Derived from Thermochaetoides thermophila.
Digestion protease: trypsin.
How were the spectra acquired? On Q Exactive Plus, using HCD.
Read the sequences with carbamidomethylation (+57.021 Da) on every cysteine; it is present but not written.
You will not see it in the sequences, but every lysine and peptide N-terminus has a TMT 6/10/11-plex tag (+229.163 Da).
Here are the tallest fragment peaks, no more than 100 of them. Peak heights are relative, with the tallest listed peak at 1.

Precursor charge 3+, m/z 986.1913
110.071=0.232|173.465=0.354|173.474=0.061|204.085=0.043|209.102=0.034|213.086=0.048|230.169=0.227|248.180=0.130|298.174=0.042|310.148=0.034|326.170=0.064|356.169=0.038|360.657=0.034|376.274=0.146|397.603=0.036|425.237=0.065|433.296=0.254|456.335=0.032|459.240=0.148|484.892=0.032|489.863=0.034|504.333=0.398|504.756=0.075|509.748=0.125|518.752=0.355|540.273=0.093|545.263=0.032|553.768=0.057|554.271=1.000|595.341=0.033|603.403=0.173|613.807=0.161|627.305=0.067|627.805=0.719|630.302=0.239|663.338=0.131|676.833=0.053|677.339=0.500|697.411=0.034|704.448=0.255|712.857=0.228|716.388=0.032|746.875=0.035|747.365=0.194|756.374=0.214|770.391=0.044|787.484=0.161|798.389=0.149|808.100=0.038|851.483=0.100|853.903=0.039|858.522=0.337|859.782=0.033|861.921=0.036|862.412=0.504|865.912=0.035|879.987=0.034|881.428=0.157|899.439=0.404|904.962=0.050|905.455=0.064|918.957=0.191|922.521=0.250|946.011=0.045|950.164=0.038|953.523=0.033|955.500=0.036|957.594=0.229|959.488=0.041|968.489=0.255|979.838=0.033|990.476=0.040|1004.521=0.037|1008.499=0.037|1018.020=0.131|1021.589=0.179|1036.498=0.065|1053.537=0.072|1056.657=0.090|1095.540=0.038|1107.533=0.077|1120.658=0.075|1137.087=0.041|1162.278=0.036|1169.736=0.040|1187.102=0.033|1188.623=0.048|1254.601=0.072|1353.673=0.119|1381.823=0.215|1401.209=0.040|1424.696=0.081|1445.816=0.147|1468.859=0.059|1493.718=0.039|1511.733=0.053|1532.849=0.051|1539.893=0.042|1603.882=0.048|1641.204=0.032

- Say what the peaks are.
  376.274: y1 +K, 433.296: y2 +G, 504.333: y3 +A, 603.403: y4 +V, 704.448: y5 +T, 851.483: y6 +M[Oxidation], 922.521: y7 +A, 1021.589: y8 +V, 1120.658: y9 +V, 1445.816: y12 +PDI, 1532.849: y13 +S, 1603.882: y14 +A, 459.240: b2 +ND, 630.302: b4 +GN, 798.389: b6 +PA, 899.439: b7 +T, 1036.498: b8 +H, 518.752: b8 2+, 1107.533: b9 +A, 554.271: b9 2+, 1254.601: b10 +F, 627.805: b10 2+, 1353.673: b11 +V, 677.339: b11 2+, 1424.696: b12 +A, 712.857: b12 2+, 1511.733: b13 +S, 756.374: b13 2+, 862.412: b15 2+ +PD, 918.957: b16 2+ +I, 968.489: b17 2+ +V, 1018.020: b18 2+ +V, 1053.537: b19 2+ +A, 787.484: y6-CH4SO, 858.522: y7-CH4SO, 957.594: y8-CH4SO, 1056.657: y9-CH4SO, 1169.736: y10-CH4SO, 1381.823: y12-CH4SO, 1468.859: y13-CH4SO, 1539.893: y14-CH4SO, 881.428: b7-H2O, 509.748: b8-H2O 2+, 545.263: b9-H2O 2+, 1493.718: b13-H2O, 747.365: b13-H2O 2+, 853.903: b15-NH3 2+, 959.488: b17-H2O 2+, 1008.499: a8, 209.102: int(HA), 213.086: int(PD), 310.148: int(ATH), 326.170: int(PDI), 356.169: int(HAF), 425.237: int(PDIV), 595.341: int(PDIVVA), 110.071: imm H, 230.169: intact tag

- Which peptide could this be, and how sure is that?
  * NDGNPATHAFVASPDIVVAM[Oxidation]TVAGK: 99%

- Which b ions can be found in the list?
  b2, b4, b6, b7, b8, b9, b10, b11, b12, b13, b15, b16, b17, b18 and b19.

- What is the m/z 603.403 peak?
  m/z 603.403 represents y4, namely the last 4 residues (VAGK), charge 1+.

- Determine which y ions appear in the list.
  y1, y2, y3, y4, y5, y6, y7, y8, y9, y12, y13 and y14.